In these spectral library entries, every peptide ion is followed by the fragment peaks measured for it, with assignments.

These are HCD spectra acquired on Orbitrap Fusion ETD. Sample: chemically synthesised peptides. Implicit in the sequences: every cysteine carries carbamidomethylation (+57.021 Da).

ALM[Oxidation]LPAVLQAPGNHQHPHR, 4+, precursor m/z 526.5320
(101.071 55)(immonium Q) (110.071 44)(immonium H) (120.081 115) (129.102 44) (136.076 55) (147.113 30)
(157.134 108)(a2) (169.097 58)(int. PA) (175.119 95)(y1) (178.214 30) (185.129 61)(b2) (233.131 93)(int. LM[Oxidation]-CO)
(242.150 113)(int. LQ) (249.159 72) (261.126 43)(int. LM[Oxidation]) (268.166 67)(b3-CH4SO) (332.163 190)(b3) (360.512 182)(y9^3)
(381.250 41)(b4-CH4SO) (384.191 32)(y10^3) (409.231 239)(y3) (413.248 30) (414.237 60) (421.205 47)
(421.536 51) (445.248 96)(b4) (491.739 109)(y8^2) (504.240 41) (528.283 31)(y4-H2O) (531.261 49)
(531.752 110)(y9-NH3^2) (534.243 38)(int. PGNHQ) (540.265 999)(y9^2) (542.299 35)(b5) (546.290 111)(y4) (553.626 117)(y15^3)
(554.300 29) (566.778 36) (567.272 65)(y10-NH3^2) (575.784 392)(y10^2) (591.316 37)(y16^3) (599.321 64)
(613.339 169)(b6) (617.325 80) (622.786 57) (630.808 139) (631.302 360)(y11-NH3^2) (639.813 102)(y11^2)
(671.297 70)(int. PGNHQH) (674.349 57)(y5) (678.841 46) (684.406 46)(a7) (694.386 30) (696.355 193)(y12^2)
(712.405 415)(b7) (714.398 37) (745.890 48)(y13^2) (761.397 105) (775.429 41) (781.405 30)(y14^2)
(811.413 39)(y6) (825.495 60)(b8) (829.935 89)(y15^2) (1079.523 62)(y9)
P(correct): 99%